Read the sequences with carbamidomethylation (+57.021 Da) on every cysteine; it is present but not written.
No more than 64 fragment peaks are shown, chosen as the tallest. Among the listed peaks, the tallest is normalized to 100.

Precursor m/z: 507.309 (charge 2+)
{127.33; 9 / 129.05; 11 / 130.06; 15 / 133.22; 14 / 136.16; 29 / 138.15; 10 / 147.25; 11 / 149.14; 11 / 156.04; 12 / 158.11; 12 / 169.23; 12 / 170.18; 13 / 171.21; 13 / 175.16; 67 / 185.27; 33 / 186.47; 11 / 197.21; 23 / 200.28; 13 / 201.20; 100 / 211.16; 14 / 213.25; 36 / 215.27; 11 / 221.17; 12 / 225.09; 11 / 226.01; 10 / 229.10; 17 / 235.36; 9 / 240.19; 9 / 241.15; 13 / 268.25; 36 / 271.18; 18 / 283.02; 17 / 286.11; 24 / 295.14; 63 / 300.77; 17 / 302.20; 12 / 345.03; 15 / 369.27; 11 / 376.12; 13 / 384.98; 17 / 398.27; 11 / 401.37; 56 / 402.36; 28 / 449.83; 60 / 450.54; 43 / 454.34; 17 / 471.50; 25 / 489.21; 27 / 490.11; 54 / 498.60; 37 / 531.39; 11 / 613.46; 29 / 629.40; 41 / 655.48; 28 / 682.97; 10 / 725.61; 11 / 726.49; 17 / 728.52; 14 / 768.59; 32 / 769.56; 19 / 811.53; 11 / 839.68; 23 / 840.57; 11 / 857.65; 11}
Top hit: ERVIDLLR (prob. 99%)
Modifications: none
Chemical formula: C44H80N14O13
Calculated monoisotopic mass: 1012.6029 Da
Intensity explained: 25%
Bond coverage: 5 of 7
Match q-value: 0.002
Protein's organism: Homo sapiens
Assigned peaks: y1+ 175.16; b2-H2O+ 268.25; b2+ 286.11; y3+ 401.37; parent-H2O++ 498.60; b5+ 613.46; y5+ 629.40; b6+ 726.49; y6+ 728.52; b7+ 839.68; b7+ isotope 840.57

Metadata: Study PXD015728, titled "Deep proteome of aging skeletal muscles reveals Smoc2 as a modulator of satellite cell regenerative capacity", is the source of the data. In terms of species, the sample is from Homo sapiens. Cleaved with trypsin. Instrument for these spectra: Orbitrap Fusion Lumos. Fragment masses are of low resolution, good to about 0.5 m/z.